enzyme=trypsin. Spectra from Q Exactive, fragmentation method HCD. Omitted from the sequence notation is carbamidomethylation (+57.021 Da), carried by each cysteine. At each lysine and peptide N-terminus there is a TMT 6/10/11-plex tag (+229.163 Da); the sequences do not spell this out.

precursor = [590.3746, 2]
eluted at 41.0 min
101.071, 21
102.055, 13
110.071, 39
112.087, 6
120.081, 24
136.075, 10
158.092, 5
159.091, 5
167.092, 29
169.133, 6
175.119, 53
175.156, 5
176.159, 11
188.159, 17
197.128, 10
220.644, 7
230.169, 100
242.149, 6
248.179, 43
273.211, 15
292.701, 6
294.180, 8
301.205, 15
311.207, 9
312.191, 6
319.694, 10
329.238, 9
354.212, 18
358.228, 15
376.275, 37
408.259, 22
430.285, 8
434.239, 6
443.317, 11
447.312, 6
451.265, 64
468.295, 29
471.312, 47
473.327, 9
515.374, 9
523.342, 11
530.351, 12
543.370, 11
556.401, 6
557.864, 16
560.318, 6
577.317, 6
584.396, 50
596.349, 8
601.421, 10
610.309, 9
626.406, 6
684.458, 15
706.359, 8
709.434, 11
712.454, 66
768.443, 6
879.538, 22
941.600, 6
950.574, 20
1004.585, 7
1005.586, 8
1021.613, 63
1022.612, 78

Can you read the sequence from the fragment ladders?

Neutral precursor mass: 1178.735 Da, from m/z 590.3746 at charge 2+.

y series, read from the C-terminus, starting from water plus a proton (19.018):
y1 175.119: +156.101 = R
y 468.295: +293.176 = a mass that would fit H + R
y 596.349: +128.054 = Q
y 709.434: +113.085 = L/I
y 879.538: +170.104 = a mass that would fit A + V, or G + L/I
What is left from the last y ion to MH+: 300.20 = A with the terminal +229.16

b series from the N-terminal end, starting value H+ (1.007):
b1 301.205: +300.198 = A with the terminal +229.16
b2 358.228: +57.023 = G
b3 471.312: +113.084 = L/I
b4 584.396: +113.084 = L/I
b5 712.454: +128.058 = Q

The steps fix AGLLQ{293.176}R, where a mass stands for residues that they leave open. Leu and Ile weigh the same, so both are written L.

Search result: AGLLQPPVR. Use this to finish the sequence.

293.176 = PPV (calculated 293.174)
Its calculated mass is 1178.734 Da, and the precursor gives 1178.735.

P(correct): 0.99
Identified fragments: tag ion (230.17); b5 (712.45); y4-NH3 (451.27); y1 (175.12); b4 (584.40); b3 (471.31); y4 (468.30); y8 (879.54); immonium Q (101.07); y3-NH3 (354.21); a1 (273.21); b1 (301.21); a5 (684.46); b2 (358.23); a3 (443.32); y6 (709.43); y5 (596.35); PPV internal (294.18); immonium R-NH3 (112.09); a4 (556.40); y1-NH3 (158.09)